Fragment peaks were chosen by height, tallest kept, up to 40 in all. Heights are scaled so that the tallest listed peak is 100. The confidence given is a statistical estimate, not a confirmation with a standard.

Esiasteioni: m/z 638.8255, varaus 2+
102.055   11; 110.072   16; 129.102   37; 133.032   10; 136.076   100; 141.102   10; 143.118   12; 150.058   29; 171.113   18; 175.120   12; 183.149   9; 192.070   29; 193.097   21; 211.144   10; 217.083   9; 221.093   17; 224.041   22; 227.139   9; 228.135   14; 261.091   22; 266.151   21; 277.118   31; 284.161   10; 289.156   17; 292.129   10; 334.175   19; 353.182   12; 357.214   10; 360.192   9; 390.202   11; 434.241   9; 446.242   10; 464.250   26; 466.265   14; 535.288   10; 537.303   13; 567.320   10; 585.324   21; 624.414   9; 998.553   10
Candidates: {"KPTAILSATDEM": "85%", "another sequence or form": "15%"}
Elemental formula: C54H93N13O20S
Mass error: -1.3 ppm
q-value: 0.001
Residues the ladder does not order: K1-L6, S7-D10
Fragment assignments:
ion	m/z
immonium E	102.055
y1	150.058
y2-H2O	261.091
b6	624.414
b10	998.553

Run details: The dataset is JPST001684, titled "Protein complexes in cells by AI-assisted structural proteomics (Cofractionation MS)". Species: Bacillus subtilis subsp. subtilis str. 168. Conditions of this sample: strain: 168. Protease used: trypsin. Mass spectrometer used: Q Exactive.